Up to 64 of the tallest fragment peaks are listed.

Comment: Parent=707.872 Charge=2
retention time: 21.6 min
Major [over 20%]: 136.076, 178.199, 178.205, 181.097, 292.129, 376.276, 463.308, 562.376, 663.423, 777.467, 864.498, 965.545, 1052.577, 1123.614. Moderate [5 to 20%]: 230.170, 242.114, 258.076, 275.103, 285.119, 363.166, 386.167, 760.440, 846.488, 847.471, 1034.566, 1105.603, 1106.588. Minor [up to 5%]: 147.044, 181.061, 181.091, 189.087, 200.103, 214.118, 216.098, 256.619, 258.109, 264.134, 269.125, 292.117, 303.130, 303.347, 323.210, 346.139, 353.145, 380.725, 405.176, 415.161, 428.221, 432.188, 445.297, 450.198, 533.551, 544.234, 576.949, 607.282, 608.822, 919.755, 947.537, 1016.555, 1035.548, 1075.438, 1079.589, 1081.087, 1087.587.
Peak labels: y2 at 463.308 | Y immonium at 136.076 | b2 at 292.129 | y9 at 1123.614 | y6 at 864.498 | y8 at 1052.577 | y3 at 562.376 | y4 at 663.423 | y7 at 965.545 | y1 at 376.276 | y5 at 777.467 | tag ion at 230.170 | b3 at 363.166 | b2-NH3 at 275.103 | y9-H2O at 1105.603 | y9-NH3 at 1106.588 | y6-NH3 at 847.471 | y8-H2O at 1034.566 | y5-NH3 at 760.440 | y6-H2O at 846.488 | int TSN-H2O at 285.119 | y8-NH3 at 1035.548 | int QA at 200.103 | b4-H2O at 432.188 | y2-H2O at 445.297 | a2 at 264.134 | y7-H2O at 947.537 | b4 at 450.198 | int NT at 216.098 | y5-NH3^2 at 380.725 | b3-NH3 at 346.139 | int TSN at 303.130 | int ST at 189.087
Peptide call: YQASTSNTVSK(tmt)
Confidence in the match: firm
Calculated mass: 1413.7303 Da; Bond coverage: 9 of 10; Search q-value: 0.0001; Source protein: Caveolae-associated protein 2 (Cavin2, Q63918); Residues: 103-113; Order taken from the database: Y1-Q2

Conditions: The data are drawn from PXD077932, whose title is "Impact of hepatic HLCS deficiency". The sample under study is from Mus musculus. Experimental condition: run type: fraction series; material: liver; genotype: Hlcs floxed; time: 24 h fasted; tmt mix: eGFP-injected control and iCre-injected Hlcs liver knockout; fraction: 8. Digestion was done with trypsin. Fragmentation was carried out by HCD, with Orbitrap Fusion Lumos as the instrument.